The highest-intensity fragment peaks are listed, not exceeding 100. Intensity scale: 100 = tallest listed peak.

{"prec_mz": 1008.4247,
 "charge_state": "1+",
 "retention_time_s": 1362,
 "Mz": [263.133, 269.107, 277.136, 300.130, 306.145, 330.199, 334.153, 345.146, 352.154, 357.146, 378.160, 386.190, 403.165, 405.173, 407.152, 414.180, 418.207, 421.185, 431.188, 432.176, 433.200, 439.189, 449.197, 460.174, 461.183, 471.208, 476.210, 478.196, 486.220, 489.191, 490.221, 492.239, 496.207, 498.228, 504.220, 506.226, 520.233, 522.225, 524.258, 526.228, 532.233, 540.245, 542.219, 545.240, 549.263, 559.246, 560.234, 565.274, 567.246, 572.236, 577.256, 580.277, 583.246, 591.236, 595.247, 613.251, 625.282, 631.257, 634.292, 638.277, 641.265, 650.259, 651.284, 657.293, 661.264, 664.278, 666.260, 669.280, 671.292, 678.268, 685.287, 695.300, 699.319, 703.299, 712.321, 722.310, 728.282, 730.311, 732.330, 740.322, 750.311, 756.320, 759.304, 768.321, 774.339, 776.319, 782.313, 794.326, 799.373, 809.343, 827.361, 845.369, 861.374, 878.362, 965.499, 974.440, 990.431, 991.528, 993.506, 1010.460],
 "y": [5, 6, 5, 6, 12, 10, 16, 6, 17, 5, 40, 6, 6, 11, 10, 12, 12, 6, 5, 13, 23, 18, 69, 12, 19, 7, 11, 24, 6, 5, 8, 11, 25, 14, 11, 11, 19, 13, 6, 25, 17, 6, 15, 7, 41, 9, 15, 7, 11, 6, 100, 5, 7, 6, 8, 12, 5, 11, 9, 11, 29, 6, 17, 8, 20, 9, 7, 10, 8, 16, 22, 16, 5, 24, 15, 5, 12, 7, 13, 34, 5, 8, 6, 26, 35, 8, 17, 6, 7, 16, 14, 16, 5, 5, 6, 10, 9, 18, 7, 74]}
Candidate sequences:
1. DVYAAGYSY | 99%
Molecular formula: C47H61N9O16; Matched intensity: 34%; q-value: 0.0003; From protein: Pituitary homeobox 1 (PITX1, P78337); Neutral mass: 1007.417 Da; Residues whose order the peaks leave open: D1-V2
Labelled peaks:
269.11 y2
306.15 int. YAA
378.16 b3
431.19 b4-H2O
432.18 y3
449.20 b4
489.19 y4
492.24 a5
520.23 b5
542.22 y5-H2O
549.26 a6
559.25 b6-H2O
560.23 y5
577.26 b6
613.25 y6-H2O
631.26 y6
712.32 a7
722.31 b7-H2O
740.32 b7
776.32 y7-H2O
794.33 y7
809.34 b8-H2O
827.36 b8
990.43 parent-H2O
Likely also present: FQEADSPTL (1+), giving y3 330.20, b3 405.17, b4 476.21, b5 591.24, b6 678.27, y7 732.33

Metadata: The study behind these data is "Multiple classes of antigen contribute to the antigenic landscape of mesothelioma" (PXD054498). Species of origin: Homo sapiens. Experimental condition: material: pleural effusion cells; clinical group: epithelioid malignant pleural mesothelioma; extract: HLA class I peptides (W6/32 immunoprecipitation). The experiment did not involve protease digestion of the sample. What were the spectra measured on? Bruker Daltonics timsTOF series.